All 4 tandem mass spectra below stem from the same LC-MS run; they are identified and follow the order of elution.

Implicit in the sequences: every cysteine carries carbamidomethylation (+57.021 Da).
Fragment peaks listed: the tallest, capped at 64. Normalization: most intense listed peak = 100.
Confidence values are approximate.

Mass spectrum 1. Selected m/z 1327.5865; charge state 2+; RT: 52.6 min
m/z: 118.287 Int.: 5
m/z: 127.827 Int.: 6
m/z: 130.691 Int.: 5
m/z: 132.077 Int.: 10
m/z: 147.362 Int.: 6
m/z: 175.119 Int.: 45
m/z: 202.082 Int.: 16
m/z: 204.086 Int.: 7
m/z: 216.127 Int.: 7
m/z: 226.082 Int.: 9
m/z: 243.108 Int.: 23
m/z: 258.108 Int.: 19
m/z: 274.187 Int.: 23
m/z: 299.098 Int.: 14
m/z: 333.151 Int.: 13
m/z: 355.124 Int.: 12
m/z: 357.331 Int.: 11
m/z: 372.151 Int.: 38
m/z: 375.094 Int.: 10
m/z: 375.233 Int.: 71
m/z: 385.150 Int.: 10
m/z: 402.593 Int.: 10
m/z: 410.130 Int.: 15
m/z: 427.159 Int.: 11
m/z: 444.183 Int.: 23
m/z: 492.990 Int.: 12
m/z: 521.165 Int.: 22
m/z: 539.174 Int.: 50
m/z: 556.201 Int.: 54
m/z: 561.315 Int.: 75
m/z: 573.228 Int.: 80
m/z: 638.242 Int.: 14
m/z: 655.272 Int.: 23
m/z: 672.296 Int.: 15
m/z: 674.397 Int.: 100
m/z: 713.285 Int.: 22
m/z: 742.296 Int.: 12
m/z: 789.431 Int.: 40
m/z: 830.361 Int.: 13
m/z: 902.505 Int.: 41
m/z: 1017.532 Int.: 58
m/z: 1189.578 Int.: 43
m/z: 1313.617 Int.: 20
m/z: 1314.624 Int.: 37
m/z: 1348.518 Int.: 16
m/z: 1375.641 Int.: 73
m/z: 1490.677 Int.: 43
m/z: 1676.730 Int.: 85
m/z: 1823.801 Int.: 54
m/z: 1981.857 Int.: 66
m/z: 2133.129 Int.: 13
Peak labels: 674.397: y5, 1676.730: y15, 573.228: b5, 561.315: y4, 1375.641: y12, 375.233: y3, 1981.857: y18, 1017.532: y8, 1823.801: y16, 556.201: b5-NH3, 175.119: y1, 1490.677: y13, 1189.578: y10, 902.505: y7, 789.431: y6, 372.151: int NQE, 444.183: b4, 655.272: b6-NH3, 243.108: int NQ, 274.187: y2, 258.108: int QE, 202.082: b2, 672.296: b6, 299.098: b3-NH3, 830.361: b8, 742.296: b7-NH3, 427.159: b4-NH3
Putative IDs:
1. SNNQEVSAFGEDGEGDDLDLWTVR isolated at M+1, high, 90%
Elemental formula: C111H165N31O45; Monoisotopic mass: 2652.1576 Da; Source protein: Stromal cell-derived factor 2-like protein 1 (SDF2L1, Q9HCN8); Taxon: Homo sapiens; Precursor neutral mass: 2653.158 Da (M+1 peak)

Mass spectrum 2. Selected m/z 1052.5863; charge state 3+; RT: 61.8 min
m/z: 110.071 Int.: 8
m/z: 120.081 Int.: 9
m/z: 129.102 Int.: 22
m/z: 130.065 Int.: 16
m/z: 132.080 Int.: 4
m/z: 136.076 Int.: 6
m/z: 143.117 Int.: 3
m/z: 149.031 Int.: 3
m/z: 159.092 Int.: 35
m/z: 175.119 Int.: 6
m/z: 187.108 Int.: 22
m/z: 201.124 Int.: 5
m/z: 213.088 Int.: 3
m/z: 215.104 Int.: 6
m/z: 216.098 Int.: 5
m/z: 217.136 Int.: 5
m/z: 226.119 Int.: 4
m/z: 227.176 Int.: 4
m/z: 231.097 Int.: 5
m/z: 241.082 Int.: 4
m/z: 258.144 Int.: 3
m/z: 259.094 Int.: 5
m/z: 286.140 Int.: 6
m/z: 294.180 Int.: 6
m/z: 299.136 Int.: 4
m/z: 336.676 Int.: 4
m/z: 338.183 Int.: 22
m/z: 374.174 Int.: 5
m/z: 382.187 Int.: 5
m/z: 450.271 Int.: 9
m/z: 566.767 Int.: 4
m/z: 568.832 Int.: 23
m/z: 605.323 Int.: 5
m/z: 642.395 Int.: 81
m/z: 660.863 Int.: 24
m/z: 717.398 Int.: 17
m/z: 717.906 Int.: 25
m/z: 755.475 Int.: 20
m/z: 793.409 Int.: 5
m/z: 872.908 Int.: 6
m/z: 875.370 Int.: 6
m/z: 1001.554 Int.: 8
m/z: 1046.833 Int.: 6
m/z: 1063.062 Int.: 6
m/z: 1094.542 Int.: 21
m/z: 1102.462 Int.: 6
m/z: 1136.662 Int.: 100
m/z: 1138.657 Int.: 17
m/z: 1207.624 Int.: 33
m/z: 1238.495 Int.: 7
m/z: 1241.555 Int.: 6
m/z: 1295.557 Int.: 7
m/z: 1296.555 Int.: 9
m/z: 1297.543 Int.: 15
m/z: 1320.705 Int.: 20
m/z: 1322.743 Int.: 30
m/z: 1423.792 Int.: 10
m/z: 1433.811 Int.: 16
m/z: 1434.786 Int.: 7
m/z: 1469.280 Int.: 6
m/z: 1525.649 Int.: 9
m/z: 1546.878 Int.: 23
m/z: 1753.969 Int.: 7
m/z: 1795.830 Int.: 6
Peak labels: 1136.662: y10, 642.395: y6, 159.092: immonium W, 1207.624: b11, 1322.743: y11, 717.906: b13++ isotope, 660.863: b12++, 1546.878: b14, 568.832: y10++, 1094.542: b10, 755.475: y7, 1320.705: b12, 1138.657: y19++, 717.398: b13++, 1433.811: b13, 1423.792: y12, 120.081: immonium F, 110.071: immonium H, 1001.554: b17-H2O++, 175.119: y1, 382.187: int PFH, 201.124: int LS, 227.176: int LL
Putative IDs:
1. (pyro)-QDTTPTRPTLLILLWTWPFHIPVALSR, high, 90%
Elemental formula: C151H231N37O37; Monoisotopic mass: 3154.7332 Da; Precursor neutral mass: 3154.737 Da

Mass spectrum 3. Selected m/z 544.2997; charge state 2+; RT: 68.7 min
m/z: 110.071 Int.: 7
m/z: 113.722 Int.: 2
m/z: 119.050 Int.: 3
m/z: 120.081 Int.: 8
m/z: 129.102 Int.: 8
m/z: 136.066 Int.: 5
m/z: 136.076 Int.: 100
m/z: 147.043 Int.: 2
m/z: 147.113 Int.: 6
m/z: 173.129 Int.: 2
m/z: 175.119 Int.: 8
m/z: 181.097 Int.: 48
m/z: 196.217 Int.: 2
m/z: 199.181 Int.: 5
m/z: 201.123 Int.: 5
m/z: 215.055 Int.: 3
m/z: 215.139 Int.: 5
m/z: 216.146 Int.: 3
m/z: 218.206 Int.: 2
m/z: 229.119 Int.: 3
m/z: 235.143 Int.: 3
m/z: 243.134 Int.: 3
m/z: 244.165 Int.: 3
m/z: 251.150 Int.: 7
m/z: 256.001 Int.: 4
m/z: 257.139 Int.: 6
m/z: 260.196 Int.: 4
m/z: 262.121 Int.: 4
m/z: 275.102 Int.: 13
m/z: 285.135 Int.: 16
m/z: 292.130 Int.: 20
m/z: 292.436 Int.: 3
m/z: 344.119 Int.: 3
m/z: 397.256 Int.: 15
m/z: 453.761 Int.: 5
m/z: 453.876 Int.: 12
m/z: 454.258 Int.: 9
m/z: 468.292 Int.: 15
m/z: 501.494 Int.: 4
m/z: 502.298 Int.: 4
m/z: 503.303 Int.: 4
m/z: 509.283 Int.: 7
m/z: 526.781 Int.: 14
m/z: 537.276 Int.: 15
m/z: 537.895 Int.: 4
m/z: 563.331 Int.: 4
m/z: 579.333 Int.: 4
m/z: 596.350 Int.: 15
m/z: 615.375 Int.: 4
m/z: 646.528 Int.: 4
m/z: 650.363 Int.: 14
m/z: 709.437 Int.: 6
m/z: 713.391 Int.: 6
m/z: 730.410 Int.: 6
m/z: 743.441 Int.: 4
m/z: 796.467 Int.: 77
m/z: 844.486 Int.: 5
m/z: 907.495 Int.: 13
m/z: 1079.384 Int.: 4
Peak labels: 136.076: immonium Y, 796.467: y7, 292.130: b2, 468.292: y4, 596.350: y5, 397.256: y3, 275.102: b2-NH3, 907.495: y8-NH3, 454.258: y8-NH3++, 129.102: y1-H2O, 110.071: immonium H, 251.150: int HL, 709.437: y6, 147.113: y1, 453.761: y8-H2O++, 201.123: int SL, 260.196: y2, 173.129: int SL-CO
Putative IDs:
1. YQSLQAHLK, very high, 99%
Elemental formula: C49H78N14O14; Monoisotopic mass: 1086.5822 Da; Precursor neutral mass: 1086.585 Da

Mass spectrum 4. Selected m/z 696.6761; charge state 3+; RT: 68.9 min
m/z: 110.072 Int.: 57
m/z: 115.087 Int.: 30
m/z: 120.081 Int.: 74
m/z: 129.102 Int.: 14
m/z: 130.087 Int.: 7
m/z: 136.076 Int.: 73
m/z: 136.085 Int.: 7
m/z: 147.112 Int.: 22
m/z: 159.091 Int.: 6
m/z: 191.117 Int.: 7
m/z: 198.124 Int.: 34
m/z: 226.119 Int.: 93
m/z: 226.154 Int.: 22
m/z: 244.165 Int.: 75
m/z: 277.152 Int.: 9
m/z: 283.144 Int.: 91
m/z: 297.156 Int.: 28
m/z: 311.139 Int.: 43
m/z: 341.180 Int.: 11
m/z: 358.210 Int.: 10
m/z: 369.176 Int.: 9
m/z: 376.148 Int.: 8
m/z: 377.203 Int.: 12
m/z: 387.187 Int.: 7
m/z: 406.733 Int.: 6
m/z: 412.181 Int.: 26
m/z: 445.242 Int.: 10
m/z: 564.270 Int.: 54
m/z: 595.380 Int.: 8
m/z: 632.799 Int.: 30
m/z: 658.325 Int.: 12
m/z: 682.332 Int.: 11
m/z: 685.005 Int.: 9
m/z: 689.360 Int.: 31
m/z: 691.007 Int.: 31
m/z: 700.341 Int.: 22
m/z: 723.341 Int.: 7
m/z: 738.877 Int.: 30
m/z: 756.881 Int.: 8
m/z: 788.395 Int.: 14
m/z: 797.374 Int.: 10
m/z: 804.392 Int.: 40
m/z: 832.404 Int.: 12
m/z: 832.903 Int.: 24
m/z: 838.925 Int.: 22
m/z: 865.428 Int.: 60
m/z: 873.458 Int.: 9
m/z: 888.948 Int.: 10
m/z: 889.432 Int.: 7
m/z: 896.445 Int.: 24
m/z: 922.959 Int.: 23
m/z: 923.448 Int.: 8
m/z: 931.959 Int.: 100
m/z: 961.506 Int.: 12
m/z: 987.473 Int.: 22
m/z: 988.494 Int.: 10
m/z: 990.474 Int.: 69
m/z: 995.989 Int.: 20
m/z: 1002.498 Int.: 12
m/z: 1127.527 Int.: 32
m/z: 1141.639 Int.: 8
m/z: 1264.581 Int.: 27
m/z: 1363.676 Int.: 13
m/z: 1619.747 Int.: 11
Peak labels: 931.959: y16++, 226.119: b2, 244.165: y2, 990.474: y8, 110.072: immonium H, 564.270: y9++, 804.392: y7, 198.124: a2, 1127.527: y9, 689.360: y6, 691.007: precursor-NH3+++, 632.799: y10++, 738.877: y12++, 297.156: b3, 1264.581: y10, 412.181: b4, 896.445: y15++, 700.341: b12++, 987.473: y17-NH3++, 147.112: y1, 226.154: y2-H2O, 838.925: y14++, 995.989: y17++, 129.102: y1-H2O, 788.395: y13++, 1363.676: y11, 961.506: b9, 682.332: y11++, 341.180: y3-NH3, 445.242: y4, 358.210: y3, 756.881: b13++, 923.448: y16-NH3++, 387.187: int ADTV, 130.087: y1-NH3, 159.091: immonium W
Putative IDs:
1. PQADTVIVHHWDIMSNPK, high, 90%
Elemental formula: C93H142N26O27S; Monoisotopic mass: 2087.0258 Da; Precursor neutral mass: 2087.006 Da

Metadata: The sample was obtained from Homo sapiens. Fragmentation mode: HCD.